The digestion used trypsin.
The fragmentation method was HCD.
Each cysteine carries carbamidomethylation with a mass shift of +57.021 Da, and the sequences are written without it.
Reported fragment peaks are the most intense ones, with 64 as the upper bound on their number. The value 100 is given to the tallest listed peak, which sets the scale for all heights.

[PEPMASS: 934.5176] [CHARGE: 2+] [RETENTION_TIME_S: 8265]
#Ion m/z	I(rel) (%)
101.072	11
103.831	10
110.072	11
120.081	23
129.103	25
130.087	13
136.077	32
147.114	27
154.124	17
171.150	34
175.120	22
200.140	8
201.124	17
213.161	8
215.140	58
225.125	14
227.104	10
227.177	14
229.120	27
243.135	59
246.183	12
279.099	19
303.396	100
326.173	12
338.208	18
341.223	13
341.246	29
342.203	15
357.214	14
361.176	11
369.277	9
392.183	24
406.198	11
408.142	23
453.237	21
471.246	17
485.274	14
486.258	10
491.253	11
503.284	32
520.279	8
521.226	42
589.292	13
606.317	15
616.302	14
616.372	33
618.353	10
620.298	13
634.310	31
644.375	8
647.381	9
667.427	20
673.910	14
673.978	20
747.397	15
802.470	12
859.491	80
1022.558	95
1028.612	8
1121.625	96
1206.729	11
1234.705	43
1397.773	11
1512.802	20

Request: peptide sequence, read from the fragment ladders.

A precursor at m/z 934.5176 with charge 2+ means a neutral mass of 1867.021 Da.

y ions read from the C-terminal end; the starting point is water plus a proton (19.018):
y1 147.114: +128.096 = K
y2 246.183: +99.069 = V
y4 503.284: +257.101 = a gap consistent with A + W, or C(+57.02) + P, or E + Q
y5 616.372: +113.088 = L/I
y? 802.470: +186.098 = a gap consistent with W, or S + V
y? 859.491: +57.021 = G
y? 1022.558: +163.067 = Y
y? 1121.625: +99.067 = V
y? 1234.705: +113.080 = L/I
y? 1397.773: +163.068 = Y
y? 1512.802: +115.029 = D
MH+ - last y ion: 355.23 = a stretch of undetermined residues

b series, read from the N-terminus, beginning at a proton (1.007):
b2 243.135: +242.128 = a gap consistent with E + L/I, or K + N
b4 471.246: +228.111 = a gap consistent with D + L/I, or E + V, or M + P
b5 634.310: +163.064 = Y
b6 747.397: +113.087 = L/I

The complement of y 1512.802 lies 113.10 from b 243.135: L/I

What the steps support is [242.128]LDYLVYG[186.098]L[257.101]VK; they leave the rest open. L is written for L/I.

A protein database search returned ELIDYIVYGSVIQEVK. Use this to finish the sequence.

Gap 242.128 -> EL (242.127)
Gap 186.098 -> SV (186.100)
Gap 257.101 -> QE (257.101)
Calculated mass 1866.998 Da; observed 1867.021 Da.

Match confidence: strong
Peak assignments:
101.07: immonium Q
129.10: y1-H2O
130.09: y1-NH3
136.08: immonium Y
147.11: y1
201.12: int. ID-CO
213.16: int. IV
215.14: a2
225.13: b2-H2O
227.18: int. LI
229.12: int. ID
243.14: b2
246.18: y2
279.10: int. DY
338.21: b3-H2O
341.22: int. VIQ
342.20: int. LID
357.21: y3-H2O
392.18: int. IDY
453.24: b4-H2O
471.25: b4
485.27: y4-H2O
486.26: y4-NH3
491.25: int. DYIV
503.28: y4
606.32: a5
616.30: b5-H2O
616.37: y5
634.31: b5
747.40: b6
802.47: y7
859.49: y8
1022.56: y9
1121.63: y10
1234.71: y11
1397.77: y12
1512.80: y13